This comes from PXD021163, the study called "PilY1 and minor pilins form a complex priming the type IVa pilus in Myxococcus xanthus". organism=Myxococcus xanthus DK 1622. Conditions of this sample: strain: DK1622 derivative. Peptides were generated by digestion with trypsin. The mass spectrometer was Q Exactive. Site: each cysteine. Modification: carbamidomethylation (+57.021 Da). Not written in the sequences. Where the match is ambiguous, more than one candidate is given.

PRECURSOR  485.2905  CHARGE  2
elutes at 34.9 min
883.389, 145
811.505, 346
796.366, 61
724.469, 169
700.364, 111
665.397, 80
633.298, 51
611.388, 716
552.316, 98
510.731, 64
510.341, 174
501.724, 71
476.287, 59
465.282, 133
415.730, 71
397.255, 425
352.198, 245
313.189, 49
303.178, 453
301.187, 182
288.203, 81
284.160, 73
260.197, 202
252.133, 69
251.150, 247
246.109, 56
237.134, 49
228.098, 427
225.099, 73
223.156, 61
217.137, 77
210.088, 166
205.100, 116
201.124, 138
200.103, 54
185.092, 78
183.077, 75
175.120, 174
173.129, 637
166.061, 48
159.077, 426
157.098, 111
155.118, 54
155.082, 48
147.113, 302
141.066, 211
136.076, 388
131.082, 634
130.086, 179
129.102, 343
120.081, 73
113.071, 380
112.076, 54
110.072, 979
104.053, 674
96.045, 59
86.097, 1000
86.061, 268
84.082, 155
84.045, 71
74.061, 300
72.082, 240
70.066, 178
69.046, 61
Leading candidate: GTSITLHLK
Confidence: secure, 99%
Mods: none
Error: +1.0 ppm
Intensity explained: 62%
Cleavages seen: 7 of 8
Protein match: Chaperone protein HtpG (htpG, Q1CZI7)
Position in protein: 178-186
Organism: Myxococcus xanthus
Residues the ladder does not order: G1-T2
Assigned peaks:
y1 +K	147.11
y2 +L	260.20
y3 +H	397.26
y4 +L	510.34
y5 +T	611.39
y6 +I	724.47
y7 +S	811.51
b2 +GT	159.08
b3 +S	246.11
y1-H2O	129.10
y1-NH3	130.09
b2-H2O	141.07
b3-H2O	228.10
a2	131.08
parent-H2O++	476.29
int(SI-CO)	173.13
int(SI)	201.12
int(LH-CO)	223.16
int(LH)	251.15
int(TLH)	352.20
int(ITLH)	465.28
T immonium	74.06
K-NH3 immonium	84.08
L/I immonium	86.10
H immonium	110.07